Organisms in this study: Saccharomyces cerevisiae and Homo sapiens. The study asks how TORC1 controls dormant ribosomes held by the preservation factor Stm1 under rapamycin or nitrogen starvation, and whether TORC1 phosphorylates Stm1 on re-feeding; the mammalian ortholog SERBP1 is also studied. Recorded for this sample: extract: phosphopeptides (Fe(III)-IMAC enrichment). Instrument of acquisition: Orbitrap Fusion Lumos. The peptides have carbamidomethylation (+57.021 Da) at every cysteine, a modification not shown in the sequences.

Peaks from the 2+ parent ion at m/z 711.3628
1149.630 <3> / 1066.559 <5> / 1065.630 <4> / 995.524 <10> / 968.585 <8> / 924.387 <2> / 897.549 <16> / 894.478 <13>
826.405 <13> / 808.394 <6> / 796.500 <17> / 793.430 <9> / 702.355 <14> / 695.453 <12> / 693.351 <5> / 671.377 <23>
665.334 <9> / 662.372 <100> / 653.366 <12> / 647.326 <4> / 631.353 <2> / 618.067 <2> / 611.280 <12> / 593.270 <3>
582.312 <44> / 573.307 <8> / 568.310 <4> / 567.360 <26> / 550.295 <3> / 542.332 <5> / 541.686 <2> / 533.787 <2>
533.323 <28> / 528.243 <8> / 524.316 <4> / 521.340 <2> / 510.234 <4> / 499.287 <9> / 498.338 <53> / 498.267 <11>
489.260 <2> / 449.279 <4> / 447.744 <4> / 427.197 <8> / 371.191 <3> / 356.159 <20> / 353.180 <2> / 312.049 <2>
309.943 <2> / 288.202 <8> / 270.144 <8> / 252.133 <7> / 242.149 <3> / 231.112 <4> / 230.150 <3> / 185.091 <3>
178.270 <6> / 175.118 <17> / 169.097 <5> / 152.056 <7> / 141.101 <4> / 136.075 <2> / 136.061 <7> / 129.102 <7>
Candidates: no reliable match
Neutral mass: 1420.711 Da